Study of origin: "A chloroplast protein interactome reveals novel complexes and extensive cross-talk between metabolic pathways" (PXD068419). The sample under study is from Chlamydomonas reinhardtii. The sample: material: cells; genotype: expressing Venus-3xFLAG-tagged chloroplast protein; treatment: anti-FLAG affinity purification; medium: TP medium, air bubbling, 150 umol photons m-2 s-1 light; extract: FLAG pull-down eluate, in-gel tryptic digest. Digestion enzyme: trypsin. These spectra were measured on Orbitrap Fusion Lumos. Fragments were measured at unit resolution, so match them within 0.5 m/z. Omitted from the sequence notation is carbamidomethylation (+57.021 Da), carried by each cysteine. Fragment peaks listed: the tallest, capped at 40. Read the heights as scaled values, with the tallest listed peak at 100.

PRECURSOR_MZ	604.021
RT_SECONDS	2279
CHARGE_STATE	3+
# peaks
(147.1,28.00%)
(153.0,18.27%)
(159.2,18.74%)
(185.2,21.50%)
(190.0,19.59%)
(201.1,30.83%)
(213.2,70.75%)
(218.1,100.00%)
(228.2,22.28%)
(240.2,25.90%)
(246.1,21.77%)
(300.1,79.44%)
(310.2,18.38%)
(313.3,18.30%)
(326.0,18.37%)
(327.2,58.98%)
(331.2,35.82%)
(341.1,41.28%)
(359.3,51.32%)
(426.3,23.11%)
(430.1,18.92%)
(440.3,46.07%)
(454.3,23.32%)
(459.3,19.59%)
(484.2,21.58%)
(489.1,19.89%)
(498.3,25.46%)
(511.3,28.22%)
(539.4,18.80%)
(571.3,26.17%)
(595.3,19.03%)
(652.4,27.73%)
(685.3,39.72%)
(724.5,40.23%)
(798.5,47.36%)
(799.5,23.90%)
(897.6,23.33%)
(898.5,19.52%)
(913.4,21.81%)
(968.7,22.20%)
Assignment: GCIVSPDLAVLNLVIVK (near certain)
PTMs: only the fixed ones | Monoisotopic mass: 1809.0434 Da | Intensity explained: 44% | Bond coverage: 11 of 16 | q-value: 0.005 | Organism: Chlamydomonas reinhardtii
Fragment annotation: 218.1 = b2, 359.3 = y3, 798.5 = y7, 440.3 = y4-H2O, 685.3 = y6, 331.2 = b3, 147.1 = y1, 571.3 = y5, 799.5 = y7 M+1, 897.6 = y8, 228.2 = y2-H2O, 968.7 = y9, 913.4 = b9, 246.1 = y2, 190.0 = a2, 430.1 = b4